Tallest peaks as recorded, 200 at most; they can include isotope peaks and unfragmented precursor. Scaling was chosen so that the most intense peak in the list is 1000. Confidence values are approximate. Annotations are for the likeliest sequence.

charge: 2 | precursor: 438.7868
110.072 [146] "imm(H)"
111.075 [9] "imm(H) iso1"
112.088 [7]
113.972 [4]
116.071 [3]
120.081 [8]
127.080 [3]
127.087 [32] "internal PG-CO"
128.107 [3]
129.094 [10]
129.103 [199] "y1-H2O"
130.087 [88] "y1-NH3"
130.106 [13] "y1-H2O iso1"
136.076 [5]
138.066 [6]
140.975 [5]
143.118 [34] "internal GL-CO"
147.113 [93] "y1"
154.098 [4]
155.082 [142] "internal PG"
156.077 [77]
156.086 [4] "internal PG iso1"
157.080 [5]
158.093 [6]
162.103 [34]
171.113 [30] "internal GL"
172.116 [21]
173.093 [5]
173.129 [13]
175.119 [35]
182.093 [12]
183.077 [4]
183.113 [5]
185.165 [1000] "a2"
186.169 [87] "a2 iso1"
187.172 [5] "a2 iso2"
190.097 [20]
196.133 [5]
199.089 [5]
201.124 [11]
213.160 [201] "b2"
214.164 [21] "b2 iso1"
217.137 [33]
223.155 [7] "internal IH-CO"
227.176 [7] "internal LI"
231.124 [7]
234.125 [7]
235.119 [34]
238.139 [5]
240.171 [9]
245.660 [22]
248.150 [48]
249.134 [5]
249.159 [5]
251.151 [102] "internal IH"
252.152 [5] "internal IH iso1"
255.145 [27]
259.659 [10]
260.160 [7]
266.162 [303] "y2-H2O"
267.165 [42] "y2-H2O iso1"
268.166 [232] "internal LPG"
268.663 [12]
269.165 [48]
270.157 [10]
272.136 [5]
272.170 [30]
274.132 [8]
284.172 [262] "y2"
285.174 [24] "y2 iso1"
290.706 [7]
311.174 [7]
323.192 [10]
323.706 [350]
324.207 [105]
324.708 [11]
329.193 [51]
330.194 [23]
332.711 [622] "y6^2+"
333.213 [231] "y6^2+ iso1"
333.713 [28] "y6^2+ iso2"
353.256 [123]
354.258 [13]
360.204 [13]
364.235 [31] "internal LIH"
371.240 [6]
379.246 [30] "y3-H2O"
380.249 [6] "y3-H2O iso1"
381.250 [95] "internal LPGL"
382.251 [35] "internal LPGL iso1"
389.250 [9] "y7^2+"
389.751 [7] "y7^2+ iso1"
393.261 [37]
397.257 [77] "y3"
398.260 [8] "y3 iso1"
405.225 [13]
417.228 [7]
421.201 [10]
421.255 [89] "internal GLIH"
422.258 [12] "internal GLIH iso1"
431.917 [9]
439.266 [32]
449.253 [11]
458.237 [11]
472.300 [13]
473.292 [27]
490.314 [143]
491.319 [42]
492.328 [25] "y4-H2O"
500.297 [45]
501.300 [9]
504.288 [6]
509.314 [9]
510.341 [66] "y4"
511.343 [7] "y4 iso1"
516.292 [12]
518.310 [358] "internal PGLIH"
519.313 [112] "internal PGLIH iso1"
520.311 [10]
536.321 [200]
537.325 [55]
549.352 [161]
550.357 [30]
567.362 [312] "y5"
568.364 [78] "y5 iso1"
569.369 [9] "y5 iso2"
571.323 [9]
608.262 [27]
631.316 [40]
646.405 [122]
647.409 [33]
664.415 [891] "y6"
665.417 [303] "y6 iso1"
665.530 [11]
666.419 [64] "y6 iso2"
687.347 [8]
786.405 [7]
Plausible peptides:
1) VLPGLIHK	99%
PTMs: none
Monoisotopic mass: 875.5593 Da
Matched intensity: 72%
Bond coverage: 7 of 7
Source protein: GDP-L-fucose synthase (GFUS, Q13630)
Protein's organism: Homo sapiens
Precursor neutral mass: 875.559 Da
Order not fixed by the main ion series: none

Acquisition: The sample was taken from Homo sapiens. The fragmentation method was HCD.